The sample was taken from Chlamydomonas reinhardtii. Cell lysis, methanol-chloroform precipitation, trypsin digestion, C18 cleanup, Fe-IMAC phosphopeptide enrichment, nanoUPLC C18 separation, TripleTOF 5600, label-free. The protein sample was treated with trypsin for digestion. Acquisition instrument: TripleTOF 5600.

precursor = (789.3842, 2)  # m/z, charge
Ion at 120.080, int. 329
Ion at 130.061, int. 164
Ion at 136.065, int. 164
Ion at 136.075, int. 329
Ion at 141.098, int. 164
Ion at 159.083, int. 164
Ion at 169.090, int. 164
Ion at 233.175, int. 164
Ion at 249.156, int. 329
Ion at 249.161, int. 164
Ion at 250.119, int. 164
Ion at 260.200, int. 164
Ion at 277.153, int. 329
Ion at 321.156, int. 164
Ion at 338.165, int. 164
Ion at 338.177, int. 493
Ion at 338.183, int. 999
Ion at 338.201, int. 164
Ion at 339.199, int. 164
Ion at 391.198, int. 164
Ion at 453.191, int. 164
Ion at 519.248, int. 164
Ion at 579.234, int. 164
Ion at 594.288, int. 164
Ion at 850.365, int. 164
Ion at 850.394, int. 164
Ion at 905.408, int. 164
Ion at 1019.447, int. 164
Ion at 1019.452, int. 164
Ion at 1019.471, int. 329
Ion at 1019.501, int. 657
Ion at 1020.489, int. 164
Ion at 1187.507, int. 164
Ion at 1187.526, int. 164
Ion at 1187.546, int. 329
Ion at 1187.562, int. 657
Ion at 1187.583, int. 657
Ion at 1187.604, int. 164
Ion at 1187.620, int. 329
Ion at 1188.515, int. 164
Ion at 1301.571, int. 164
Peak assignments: [(120.080, "F immonium"), (136.075, "Y immonium"), (249.161, "a2"), (277.153, "b2"), (321.156, "y2-NH3"), (338.183, "y2"), (391.198, "b3"), (594.288, "y11 2+"), (905.408, "y7"), (1019.452, "y9"), (1187.546, "y11"), (1301.571, "y12")]
First choice: LYNPAGGGFFTDYR (good)
Mods: none
Bond coverage: 5 of 13
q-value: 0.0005
Order taken from the database: L1-Y2, P4-A5, G8-D12, Y13-R14